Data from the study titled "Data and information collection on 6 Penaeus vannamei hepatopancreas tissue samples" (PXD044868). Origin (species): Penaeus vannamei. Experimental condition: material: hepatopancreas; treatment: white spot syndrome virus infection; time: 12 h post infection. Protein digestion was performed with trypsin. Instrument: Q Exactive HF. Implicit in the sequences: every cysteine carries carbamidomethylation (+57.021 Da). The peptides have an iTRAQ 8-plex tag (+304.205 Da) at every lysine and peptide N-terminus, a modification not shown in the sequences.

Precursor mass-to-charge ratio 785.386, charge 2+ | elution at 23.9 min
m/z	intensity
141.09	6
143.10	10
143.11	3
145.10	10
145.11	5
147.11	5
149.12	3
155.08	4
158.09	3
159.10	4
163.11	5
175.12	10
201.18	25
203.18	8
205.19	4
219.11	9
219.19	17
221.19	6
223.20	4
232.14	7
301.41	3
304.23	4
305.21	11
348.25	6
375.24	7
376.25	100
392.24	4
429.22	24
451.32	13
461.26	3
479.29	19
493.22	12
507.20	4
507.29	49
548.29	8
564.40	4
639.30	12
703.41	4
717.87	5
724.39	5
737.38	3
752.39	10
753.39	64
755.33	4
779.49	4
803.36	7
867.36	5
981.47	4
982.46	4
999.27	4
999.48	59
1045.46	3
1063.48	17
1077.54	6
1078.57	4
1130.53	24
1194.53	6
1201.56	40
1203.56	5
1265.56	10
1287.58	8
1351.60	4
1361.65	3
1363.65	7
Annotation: 175.12 (y1 +R), 232.14 (y2 +G), 493.22 (y4 +NM[Oxidation]), 867.36 (y8), 1063.48 (y10 +PV), 1194.53 (y11 +M), 376.25 (b1 +A), 507.29 (b2 +M), 703.41 (b4 +PV), 1077.54 (b8), 158.09 (y1-NH3), 429.22 (y4-CH4SO), 803.36 (y8-CH4SO), 999.48 (y10-CH4SO), 1045.46 (y10-H2O), 1130.53 (y11-CH4SO), 348.25 (a1), 479.29 (a2), 753.39 (prec-CH4SO(2+)), 305.21 (cleaved tag)
Candidate peptides:
1. AMPVGTTDNM[Oxidation]GR [confident, 99%]
Chemical formula: C56[13C]7H108N19[15N]O22S2 | Bond coverage: 6 of 11 | Protein match: Basement membrane-specific heparan sulfate proteoglycan core protein (C7M84_024880, A0A3R7MHL2) | Residues: 29-40 | Measured neutral mass: 1568.757 Da | Order taken from the database: P3-V4, G5-D8, N9-M10